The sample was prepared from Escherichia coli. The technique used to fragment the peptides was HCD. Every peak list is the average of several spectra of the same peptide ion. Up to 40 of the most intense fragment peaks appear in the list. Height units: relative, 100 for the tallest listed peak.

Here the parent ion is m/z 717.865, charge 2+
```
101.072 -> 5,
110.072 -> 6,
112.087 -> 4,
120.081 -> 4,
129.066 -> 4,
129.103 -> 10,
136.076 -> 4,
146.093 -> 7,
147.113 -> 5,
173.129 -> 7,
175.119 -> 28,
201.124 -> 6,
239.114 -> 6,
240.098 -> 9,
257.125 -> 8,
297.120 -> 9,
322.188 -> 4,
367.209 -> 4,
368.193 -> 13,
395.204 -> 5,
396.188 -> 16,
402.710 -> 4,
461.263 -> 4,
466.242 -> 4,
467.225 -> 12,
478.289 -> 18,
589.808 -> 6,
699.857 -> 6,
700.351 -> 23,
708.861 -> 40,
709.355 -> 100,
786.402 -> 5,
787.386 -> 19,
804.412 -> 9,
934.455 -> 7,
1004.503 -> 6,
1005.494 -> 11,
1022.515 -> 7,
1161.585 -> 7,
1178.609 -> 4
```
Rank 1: QQGVAFPNDFRR, 90%
Formula: C63H95N21O18; Theoretical neutral mass: 1433.7164 Da; Intensity explained: 78%; Backbone bonds with an ion: 5 of 11; Residues the ladder does not order: G3-V4, A5-F6, P7-D9, F10-R11
What each peak is: 101.072 = a1 | 112.087 = imm R-17 | 120.081 = imm F | 175.119 = y1 | 239.114 = b2-18 | 240.098 = b2-17 | 257.125 = b2 | 297.120 = b3-17 | 395.204 = b4-18 | 396.188 = b4-17 | 402.710 = y6(2+) | 461.263 = y3-17 | 466.242 = b5-18 | 467.225 = b5-17 | 478.289 = y3 | 589.808 = y10(2+) | 708.861 = parent-18(2+) | 709.355 = parent-17(2+) | 786.402 = y6-18 | 787.386 = y6-17 | 804.412 = y6 | 934.455 = y7-17 | 1004.503 = y8-18 | 1005.494 = y8-17 | 1022.515 = y8 | 1161.585 = y10-17 | 1178.609 = y10